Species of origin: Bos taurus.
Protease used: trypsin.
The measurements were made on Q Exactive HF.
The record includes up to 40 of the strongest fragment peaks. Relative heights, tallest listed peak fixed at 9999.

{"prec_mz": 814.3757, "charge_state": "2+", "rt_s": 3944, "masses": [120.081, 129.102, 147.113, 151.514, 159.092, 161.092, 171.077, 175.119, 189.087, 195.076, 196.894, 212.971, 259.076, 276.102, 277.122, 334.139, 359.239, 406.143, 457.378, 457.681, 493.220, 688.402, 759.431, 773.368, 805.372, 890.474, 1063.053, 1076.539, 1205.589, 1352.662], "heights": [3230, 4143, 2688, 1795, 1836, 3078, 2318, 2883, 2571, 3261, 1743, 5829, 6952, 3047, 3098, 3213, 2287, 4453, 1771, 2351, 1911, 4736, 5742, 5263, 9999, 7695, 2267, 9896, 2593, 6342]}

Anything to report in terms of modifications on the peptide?
Yes; oxidation on M2.

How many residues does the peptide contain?
A total of 14 residues.

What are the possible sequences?
QM[Oxidation]FEGEMASLEALR (confident, 99%)

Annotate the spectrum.
120.08 is imm(F) | 175.12 is y1 | 259.08 is b2-NH3 | 276.10 is b2 | 334.14 is int FEG | 359.24 is y3 | 406.14 is b3-NH3 | 688.40 is y6 | 759.43 is y7 | 805.37 is parent-H2O++ | 890.47 is y8 | 1076.54 is y10 | 1205.59 is y11 | 1352.66 is y12

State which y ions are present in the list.
y1, y3, y6, y7, y8, y10, y11 and y12.